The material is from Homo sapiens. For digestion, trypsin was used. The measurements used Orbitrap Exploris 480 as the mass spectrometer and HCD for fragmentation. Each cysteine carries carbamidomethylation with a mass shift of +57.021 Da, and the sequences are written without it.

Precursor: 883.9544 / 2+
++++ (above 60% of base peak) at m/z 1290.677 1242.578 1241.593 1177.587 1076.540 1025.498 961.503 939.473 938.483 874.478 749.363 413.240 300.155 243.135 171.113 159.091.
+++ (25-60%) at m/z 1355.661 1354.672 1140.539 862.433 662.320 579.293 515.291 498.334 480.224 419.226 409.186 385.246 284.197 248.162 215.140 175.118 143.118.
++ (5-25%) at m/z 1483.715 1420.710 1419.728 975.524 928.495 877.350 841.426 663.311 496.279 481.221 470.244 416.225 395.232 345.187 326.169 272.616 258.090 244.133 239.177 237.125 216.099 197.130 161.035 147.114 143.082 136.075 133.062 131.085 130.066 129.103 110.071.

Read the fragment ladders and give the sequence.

For precursor m/z 883.9544 and charge 2+: neutral mass 1765.894 Da.

Reading the y ions from the C-terminus, with water plus a proton (19.018) as the start:
y1 175.118: +156.100 = R
y3 409.186: +234.068 = a gap that could be M(+15.99) + S
y4 480.224: +71.038 = A
y5 579.293: +99.069 = V
y7 841.426: +262.133 = a gap that could be V + Y
y8 938.483: +97.057 = P
y9 1025.498: +87.015 = S
y10 1140.539: +115.041 = D
y11 1241.593: +101.054 = T
y12 1354.672: +113.079 = L/I
y13 1483.715: +129.043 = E
Delta mass, final y ion to intact peptide (MH+): 283.19 = a gap (residues unknown)

b ladder, starting at 1.007 for a proton, read from the N-terminus:
b2 171.113: +170.106 = a gap that could be A + V, or G + L/I
b3 284.197: +113.084 = L/I
b4 413.240: +129.043 = E

Putting the steps together: {170.106}LELTDSP{262.133}VA{234.068}R. This is not a full sequence. L is written for L/I.

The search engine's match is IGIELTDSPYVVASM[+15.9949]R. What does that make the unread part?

170.106 = IG (calculated 170.106)
262.133 = YV (calculated 262.132)
234.068 = SM[+15.9949] (calculated 234.067)
Calculated mass 1765.892 Da; observed 1765.894 Da.

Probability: 0.99
Assigned peaks:
m/z 175.12: y1
m/z 409.19: y3
m/z 480.22: y4
m/z 579.29: y5
m/z 841.43: y7
m/z 938.48: y8
m/z 1025.50: y9
m/z 1140.54: y10
m/z 1241.59: y11
m/z 1354.67: y12
m/z 1483.72: y13
m/z 171.11: b2
m/z 284.20: b3
m/z 413.24: b4
m/z 345.19: y3-CH4SO
m/z 416.23: y4-CH4SO
m/z 515.29: y5-CH4SO
m/z 874.48: y8-CH4SO
m/z 1076.54: y10-CH4SO
m/z 1177.59: y11-CH4SO
m/z 1290.68: y12-CH4SO
m/z 395.23: b4-H2O
m/z 143.12: a2
m/z 385.25: a4
m/z 300.16: GIE internal
m/z 136.08: imm. Y